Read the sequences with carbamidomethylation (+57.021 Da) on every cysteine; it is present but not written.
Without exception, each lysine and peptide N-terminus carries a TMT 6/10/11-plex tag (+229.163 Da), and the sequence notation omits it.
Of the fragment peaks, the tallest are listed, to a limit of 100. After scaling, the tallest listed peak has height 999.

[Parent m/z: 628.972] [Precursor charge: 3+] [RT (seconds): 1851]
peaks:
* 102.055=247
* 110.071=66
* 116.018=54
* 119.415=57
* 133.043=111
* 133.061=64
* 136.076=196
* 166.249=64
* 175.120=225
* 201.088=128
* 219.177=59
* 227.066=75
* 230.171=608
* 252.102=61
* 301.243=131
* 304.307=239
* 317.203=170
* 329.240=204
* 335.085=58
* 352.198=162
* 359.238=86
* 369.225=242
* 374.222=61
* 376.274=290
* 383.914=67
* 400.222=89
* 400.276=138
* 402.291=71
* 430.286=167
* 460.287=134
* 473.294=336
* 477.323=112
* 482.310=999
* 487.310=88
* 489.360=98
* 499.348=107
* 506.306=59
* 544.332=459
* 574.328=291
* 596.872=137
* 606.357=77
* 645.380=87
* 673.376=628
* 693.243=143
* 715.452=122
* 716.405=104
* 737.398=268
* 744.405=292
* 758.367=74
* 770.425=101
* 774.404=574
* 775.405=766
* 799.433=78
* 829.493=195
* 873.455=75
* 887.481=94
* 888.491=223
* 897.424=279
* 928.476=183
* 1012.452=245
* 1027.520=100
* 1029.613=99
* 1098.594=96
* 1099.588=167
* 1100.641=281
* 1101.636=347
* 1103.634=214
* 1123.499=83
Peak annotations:
immonium E 102.055
immonium C(cam) 133.043
immonium Y 136.076
y1 175.120
tag ion 230.171
y3 359.238
b2 374.222
NTAL internal 400.222
y4 460.287
b3 473.294
b4 544.332
y5 574.328
a5 645.380
b5 673.376
y6 737.398
b6 744.405
b7 873.455
y7 897.424
y8 1012.452
y9-18 1123.499
Match: GSVAEAEDCYNTALR
P(correct): 0.99
Chemical formula: C75[13C]4H126N21[15N]O29S; Theoretical neutral mass: 1883.8886 Da; Explained intensity: 37%; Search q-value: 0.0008; Species: Rattus norvegicus; Order not fixed by the main ion series: G1-S2, A13-L14

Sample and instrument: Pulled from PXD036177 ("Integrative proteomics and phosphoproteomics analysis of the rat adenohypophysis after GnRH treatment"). Species of origin: Rattus norvegicus. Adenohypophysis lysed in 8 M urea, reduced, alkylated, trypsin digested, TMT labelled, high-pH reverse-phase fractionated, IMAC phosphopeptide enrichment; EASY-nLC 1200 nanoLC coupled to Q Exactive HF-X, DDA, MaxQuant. Sample details: material: adenohypophysis; multiplexed conditions: negative control and GnRH (gonadorelin) treated. The peptides come from proteins digested with trypsin. Fragmentation was done with HCD.